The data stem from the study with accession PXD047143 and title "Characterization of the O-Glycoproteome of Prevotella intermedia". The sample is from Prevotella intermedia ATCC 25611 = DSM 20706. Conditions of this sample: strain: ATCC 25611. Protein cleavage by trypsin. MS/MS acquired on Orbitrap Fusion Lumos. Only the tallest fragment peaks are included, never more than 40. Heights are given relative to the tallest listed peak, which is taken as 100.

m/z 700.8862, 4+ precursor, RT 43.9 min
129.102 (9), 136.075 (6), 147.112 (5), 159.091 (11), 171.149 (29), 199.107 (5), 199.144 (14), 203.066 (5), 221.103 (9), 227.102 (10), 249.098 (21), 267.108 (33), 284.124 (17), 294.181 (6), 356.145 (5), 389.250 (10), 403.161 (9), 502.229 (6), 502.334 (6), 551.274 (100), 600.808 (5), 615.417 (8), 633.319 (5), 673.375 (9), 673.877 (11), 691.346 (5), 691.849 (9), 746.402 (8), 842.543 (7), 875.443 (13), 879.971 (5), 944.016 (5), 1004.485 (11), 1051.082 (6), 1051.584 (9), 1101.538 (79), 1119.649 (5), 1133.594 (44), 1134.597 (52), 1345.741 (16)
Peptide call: VVTDWVTIKPNTTPENYNILIGGKK (0.90)
Molecular formula: C128H206N32O38 | Mass error: -0.5 ppm | Matched intensity: 30% | Precursor neutral mass: 2799.516 Da | Residues whose order the peaks leave open: T3-V6, T7-I8, P10-T13, P14-E15, N16-Y17, N18-I19, G22-K24
Identified fragments:
129.102 9 y1-H2O
136.075 6 Imm-Y
147.112 5 y1
159.091 11 Imm-W
171.149 29 a2
199.107 5 unassigned
199.144 14 b2
203.066 5 unassigned
221.103 9 unassigned
227.102 10 unassigned
249.098 21 unassigned
267.108 33 unassigned
284.124 17 unassigned
294.181 6 unassigned
356.145 5 unassigned
389.250 10 y4
403.161 9 int TDW
502.229 6 int VTDW
502.334 6 y5
551.274 100 unassigned
600.808 5 unassigned
615.417 8 y6
633.319 5 unassigned
673.375 9 y12(2+)
673.877 11 y12(2+) 13C
691.346 5 unassigned
691.849 9 unassigned
746.402 8 unassigned
842.543 7 y8
875.443 13 unassigned
879.971 5 y16(2+)
944.016 5 y17(2+)
1004.485 11 unassigned
1051.082 6 y19(2+)
1051.584 9 y19(2+) 13C
1101.538 79 unassigned
1119.649 5 y10
1133.594 44 unassigned
1134.597 52 unassigned
1345.741 16 y12